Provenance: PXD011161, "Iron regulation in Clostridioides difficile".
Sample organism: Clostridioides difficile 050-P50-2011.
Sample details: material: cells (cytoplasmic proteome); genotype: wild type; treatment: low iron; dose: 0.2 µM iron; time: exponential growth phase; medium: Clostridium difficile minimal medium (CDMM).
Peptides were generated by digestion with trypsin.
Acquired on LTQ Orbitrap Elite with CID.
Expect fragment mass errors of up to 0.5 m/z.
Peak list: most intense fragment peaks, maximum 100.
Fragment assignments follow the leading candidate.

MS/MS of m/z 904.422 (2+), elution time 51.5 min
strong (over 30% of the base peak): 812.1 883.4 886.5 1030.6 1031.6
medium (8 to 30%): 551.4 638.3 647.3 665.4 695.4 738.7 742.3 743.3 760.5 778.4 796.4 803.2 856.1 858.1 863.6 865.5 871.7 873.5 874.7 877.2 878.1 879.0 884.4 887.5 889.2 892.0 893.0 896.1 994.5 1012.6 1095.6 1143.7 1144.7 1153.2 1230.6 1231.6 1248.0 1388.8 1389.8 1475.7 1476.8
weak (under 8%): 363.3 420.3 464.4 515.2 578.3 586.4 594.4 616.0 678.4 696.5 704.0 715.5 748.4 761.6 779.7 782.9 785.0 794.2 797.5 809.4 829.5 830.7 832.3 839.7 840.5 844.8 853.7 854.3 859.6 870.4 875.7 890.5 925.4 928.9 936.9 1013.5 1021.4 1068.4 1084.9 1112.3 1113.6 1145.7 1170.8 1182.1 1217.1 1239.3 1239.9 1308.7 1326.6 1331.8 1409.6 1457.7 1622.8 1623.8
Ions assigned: 363.3 y3 +SEK, 464.4 y4 +T, 551.4 y5 +S, 638.3 y6 +S, 695.4 y7 +G, 796.4 y8 +T, 883.4 y9 +S, 1030.6 y10 +F, 1143.7 y11 +I, 1230.6 y12 +S, 616.0 y12++, 1331.8 y13 +T, 1388.8 y14 +G, 1475.7 y15 +S, 1622.8 y16 +F, 812.1 y16++, 420.3 b4, 578.3 b6 +GT, 665.4 b7 +S, 778.4 b8 +I, 925.4 b9 +F, 1012.6 b10 +S, 1113.6 b11 +T, 678.4 y7-NH3, 865.5 y9-H2O, 1457.7 y15-H2O, 647.3 b7-H2O, 760.5 b8-H2O, 994.5 b10-H2O, 1095.6 b11-H2O, 1326.6 b14-H2O, 696.5 y7 isotope, 761.6 b8-H2O isotope, 797.5 y8 isotope, 884.4 y9 isotope, 1031.6 y10 isotope, 1144.7 y11 isotope, 1389.8 y14 isotope, 1476.8 y15 isotope
Suggested sequence: GQFSGTSIFSTGSSTSEK
Match confidence: secure, 99%
Modified residues: none | Formula: C76H118N20O31 | Cleavages seen: 14 of 17 | Species: Clostridioides difficile | Neutral mass: 1806.829 Da | Stretches of unproven order: G1-Q2, S16-K18